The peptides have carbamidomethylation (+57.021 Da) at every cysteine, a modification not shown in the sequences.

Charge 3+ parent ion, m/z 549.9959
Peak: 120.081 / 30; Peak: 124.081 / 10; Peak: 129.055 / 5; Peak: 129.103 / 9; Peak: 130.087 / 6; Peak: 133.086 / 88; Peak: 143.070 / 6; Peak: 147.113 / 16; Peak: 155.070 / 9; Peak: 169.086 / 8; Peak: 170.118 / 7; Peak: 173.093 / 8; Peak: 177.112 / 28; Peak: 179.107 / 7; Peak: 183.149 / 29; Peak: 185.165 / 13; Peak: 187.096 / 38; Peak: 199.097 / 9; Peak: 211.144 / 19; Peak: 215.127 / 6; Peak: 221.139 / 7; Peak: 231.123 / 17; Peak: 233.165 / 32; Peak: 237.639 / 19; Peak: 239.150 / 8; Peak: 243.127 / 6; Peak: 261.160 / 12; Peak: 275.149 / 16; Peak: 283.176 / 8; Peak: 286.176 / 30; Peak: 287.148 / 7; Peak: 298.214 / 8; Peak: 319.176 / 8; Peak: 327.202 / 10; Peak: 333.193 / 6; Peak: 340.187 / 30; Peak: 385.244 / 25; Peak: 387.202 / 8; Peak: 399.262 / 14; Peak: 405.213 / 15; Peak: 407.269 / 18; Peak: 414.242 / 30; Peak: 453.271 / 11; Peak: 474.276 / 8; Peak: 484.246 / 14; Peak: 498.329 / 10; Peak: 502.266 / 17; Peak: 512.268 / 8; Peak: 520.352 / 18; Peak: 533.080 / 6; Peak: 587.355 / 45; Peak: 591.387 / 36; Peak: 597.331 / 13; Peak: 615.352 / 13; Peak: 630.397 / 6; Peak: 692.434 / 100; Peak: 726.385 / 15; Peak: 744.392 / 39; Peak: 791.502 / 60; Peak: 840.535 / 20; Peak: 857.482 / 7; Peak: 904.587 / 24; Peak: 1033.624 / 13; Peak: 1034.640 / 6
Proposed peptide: LFGSPIEIVTALIFK
Certainty: very strong
Modifications: none
Cleavages seen: 11 of 14
Observed mass: 1646.966 Da
Order not fixed by the main ion series: L1-F2, G3-S4, I13-F14
Peak labels: {"y1": 147.113, "y3": 407.269, "y4": 520.352, "y5": 591.387, "y6": 692.434, "y7": 791.502, "y8": 904.587, "y9": 1033.624, "b2": 261.160, "b4": 405.213, "b5": 502.266, "b6": 615.352, "b7": 744.392, "b8": 857.482, "y1-H2O": 129.103, "y1-NH3": 130.087, "b4-H2O": 387.202, "b7-H2O": 726.385, "a2": 233.165, "a6": 587.355, "internal TA": 173.093, "internal PI-CO": 183.149, "internal PI": 211.144, "internal TAL": 286.176, "internal ALI": 298.214, "internal PIE": 340.187, "internal IVTA": 385.244, "internal TALI": 399.262, "internal PIEI": 453.271, "imm(F)": 120.081}

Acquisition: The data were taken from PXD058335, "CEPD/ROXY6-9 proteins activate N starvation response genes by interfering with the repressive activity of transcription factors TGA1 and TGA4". The biological source of the sample is Arabidopsis thaliana. Protein digestion was performed with trypsin. Measured on Q Exactive HF. Charge deconvolution was applied to those fragments whose charge was readable.